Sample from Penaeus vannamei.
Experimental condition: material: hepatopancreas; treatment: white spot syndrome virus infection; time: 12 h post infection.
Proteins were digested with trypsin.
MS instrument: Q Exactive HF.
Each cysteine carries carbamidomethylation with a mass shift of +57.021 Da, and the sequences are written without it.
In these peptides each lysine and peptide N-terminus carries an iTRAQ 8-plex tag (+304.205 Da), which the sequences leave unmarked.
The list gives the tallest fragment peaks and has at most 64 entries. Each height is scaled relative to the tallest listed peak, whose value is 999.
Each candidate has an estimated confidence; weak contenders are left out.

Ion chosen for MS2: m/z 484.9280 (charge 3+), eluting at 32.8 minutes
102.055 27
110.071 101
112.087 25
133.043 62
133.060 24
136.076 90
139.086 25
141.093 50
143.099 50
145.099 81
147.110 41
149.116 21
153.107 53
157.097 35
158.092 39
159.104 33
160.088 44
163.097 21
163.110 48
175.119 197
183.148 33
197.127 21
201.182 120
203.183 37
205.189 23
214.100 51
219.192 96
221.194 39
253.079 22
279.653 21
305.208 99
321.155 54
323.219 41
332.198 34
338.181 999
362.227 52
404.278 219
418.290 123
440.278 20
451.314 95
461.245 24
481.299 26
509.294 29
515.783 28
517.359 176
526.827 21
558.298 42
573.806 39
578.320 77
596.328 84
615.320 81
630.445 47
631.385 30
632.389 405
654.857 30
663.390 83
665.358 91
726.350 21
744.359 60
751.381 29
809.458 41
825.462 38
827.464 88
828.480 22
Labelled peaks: 175.119 = y1 +R; 461.245 = y4 +SQA; 558.298 = y5 +P; 279.653 = y5^2; 615.320 = y6 +G; 744.359 = y7 +E; 362.227 = b1 +G; 509.294 = b2 +F; 596.328 = b3 +S; 158.092 = y1-17; 726.350 = y7-18; 578.320 = b3-18; 481.299 = a2; 102.055 = Imm-E; 112.087 = Imm-R-17
Suggested sequence: GFSIEGPSQAR, 99%
Mods: only the fixed ones | Theoretical neutral mass: 1451.7675 Da | Protein: Putative filamin-A isoform X3 (C7M84_021887, A0A423U897) | Organism: Penaeus vannamei | Order not shown by the fragments: S8-A10